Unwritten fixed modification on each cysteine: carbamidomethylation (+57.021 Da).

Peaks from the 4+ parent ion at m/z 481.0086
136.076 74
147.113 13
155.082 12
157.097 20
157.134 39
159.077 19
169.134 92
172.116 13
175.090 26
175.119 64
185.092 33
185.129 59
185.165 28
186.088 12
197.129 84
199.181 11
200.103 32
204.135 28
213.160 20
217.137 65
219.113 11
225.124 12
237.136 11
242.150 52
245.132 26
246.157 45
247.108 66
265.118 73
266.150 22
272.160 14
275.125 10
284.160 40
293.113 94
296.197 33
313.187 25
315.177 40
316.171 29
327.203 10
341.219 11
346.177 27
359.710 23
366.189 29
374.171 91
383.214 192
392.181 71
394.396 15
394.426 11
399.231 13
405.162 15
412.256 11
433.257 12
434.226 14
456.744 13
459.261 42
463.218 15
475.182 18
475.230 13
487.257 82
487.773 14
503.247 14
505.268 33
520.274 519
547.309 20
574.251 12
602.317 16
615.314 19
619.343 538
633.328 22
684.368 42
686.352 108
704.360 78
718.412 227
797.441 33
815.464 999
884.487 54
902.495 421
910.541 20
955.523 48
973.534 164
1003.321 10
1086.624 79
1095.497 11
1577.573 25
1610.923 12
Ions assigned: y1 (175.12), y2 (246.16), y3 (383.21), y4 (520.27), y5 (619.34), y6 (718.41), y6^2 (359.71), y7 (815.46), y8 (902.50), y9 (973.53), y10 (1086.62), b2 (293.11), b3 (392.18), b4 (505.27), b5 (633.33), b6 (704.36), y3-NH3 (366.19), y4-NH3 (503.25), y5-NH3 (602.32), y8-H2O (884.49), y9-H2O (955.52), b3-H2O (374.17), b4-H2O (487.26), b5-H2O (615.31), b6-H2O (686.35), a2 (265.12), int(SP-CO) (157.10), int(LA-CO) (157.13), int(AS) (159.08), int(PV-CO) (169.13), int(SP) (185.09), int(LA) (185.13), int(VI-CO) (185.17), int(PV) (197.13), int(QA) (200.10), int(VI) (213.16), int(ML-CO) (217.14), int(VH) (237.14), int(IQ) (242.15), int(ML) (245.13), int(SPV-H2O) (266.15), int(LAS) (272.16), int(HH) (275.13), int(SPV) (284.16), int(PVV) (296.20), int(IQA) (313.19), int(AML) (316.17), int(VIQ) (341.22), int(VIQA) (412.26), int(PVVH) (433.26), imm(Y) (136.08)
Hits:
  EYVIQAMLASPVVHHAR: 99%
Calculated mass: 1920.0040 Da | Error: +0.7 ppm | Bond coverage: 15 of 16 | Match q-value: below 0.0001 | Neutral mass: 1920.005 Da

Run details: Sample conditions: organism: Treponema phagedenis; material: cell pellet. Digestion of the proteins employed trypsin. Spectrometer: Q Exactive.